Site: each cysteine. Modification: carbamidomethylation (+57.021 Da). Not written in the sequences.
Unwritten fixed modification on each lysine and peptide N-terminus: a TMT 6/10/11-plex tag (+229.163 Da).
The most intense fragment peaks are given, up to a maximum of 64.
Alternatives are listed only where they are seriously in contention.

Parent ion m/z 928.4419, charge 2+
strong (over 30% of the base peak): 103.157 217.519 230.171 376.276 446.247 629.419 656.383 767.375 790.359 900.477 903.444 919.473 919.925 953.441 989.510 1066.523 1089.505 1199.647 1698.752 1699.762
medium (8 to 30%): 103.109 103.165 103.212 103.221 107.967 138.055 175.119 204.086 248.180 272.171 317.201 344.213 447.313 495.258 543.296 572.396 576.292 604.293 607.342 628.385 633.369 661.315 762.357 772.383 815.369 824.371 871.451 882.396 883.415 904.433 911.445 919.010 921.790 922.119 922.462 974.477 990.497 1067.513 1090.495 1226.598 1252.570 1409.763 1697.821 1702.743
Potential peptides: {"D[Dehydrated]NYGELADCCAK": "high, 85%"}
Formula: C72[13C]8H124N18[15N]2O26S2 | Calculated mass: 1854.8646 Da | Mass error: +2.5 ppm | Intensity explained: 36% | Cleavages seen: 9 of 11 | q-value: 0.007 | Source protein: Albumin (Alb, P02770) | Protein's organism: Rattus norvegicus | Measured neutral mass: 1854.869 Da | Residues the ladder does not order: D1-Y3
Matched peaks: 230.171 [intact tag] | 376.276 [y_1] | 447.313 [y_2] | 604.293 [b_3] | 607.342 [y_3] | 661.315 [b_4] | 767.375 [y_4] | 790.359 [b_5] | 882.396 [y_5] | 903.444 [b_6] | 919.925 [prec-NH3++] | 953.441 [y_6] | 974.477 [b_7] | 1066.523 [y_7] | 1089.505 [b_8]

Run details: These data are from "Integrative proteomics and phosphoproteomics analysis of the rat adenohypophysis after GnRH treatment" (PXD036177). The sample analysed here came from Rattus norvegicus. The sample: material: adenohypophysis; multiplexed conditions: negative control and GnRH (gonadorelin) treated. Proteins were digested with trypsin. Run on Q Exactive HF, fragmented with HCD.